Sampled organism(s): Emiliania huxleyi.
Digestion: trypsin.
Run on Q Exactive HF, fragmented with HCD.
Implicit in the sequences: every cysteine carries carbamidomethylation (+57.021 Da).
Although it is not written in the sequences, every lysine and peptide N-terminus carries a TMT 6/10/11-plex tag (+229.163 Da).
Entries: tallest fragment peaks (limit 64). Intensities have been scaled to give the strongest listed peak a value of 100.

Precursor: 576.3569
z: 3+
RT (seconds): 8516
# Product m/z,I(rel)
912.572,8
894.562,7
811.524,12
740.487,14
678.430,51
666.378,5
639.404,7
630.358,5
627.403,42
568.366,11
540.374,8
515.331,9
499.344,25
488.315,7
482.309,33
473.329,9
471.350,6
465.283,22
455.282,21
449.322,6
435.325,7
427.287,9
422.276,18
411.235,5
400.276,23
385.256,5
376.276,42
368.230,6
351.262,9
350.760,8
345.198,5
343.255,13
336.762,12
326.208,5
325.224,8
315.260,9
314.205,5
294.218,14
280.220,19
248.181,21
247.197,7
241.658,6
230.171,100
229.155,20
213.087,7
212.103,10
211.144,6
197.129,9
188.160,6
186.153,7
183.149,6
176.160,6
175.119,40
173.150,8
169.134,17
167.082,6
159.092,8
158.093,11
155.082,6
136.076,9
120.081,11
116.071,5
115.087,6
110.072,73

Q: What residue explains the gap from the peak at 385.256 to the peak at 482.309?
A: Observed difference: 97.053. Matching residue: proline (P). Residue mass: 97.053.

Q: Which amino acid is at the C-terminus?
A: Arginine, i.e. R.

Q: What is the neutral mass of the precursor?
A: The calculation (m/z − 1.00728) × 3 returns 1726.049 Da.

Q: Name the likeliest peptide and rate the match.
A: IGVQLATHPVPPLR
How sure: confident

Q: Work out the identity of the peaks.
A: 230.171 tag ion, 110.072 H immonium, 678.430 y6, 627.403 b4, 175.119 y1, 482.309 y4, 499.344 b3, 400.276 b2, 465.283 y4-17, 169.134 internal PV-28, 740.487 b5, 343.255 b1, 811.524 b6, 158.093 y1-17, 315.260 a1, 197.129 internal PV, 912.572 b7, 894.562 b7-18, 183.149 internal PL-28, 471.350 a3, 368.230 y3-17, 241.658 y4^2, 211.144 internal PL, 385.256 y3

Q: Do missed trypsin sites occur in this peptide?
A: No missed cleavages.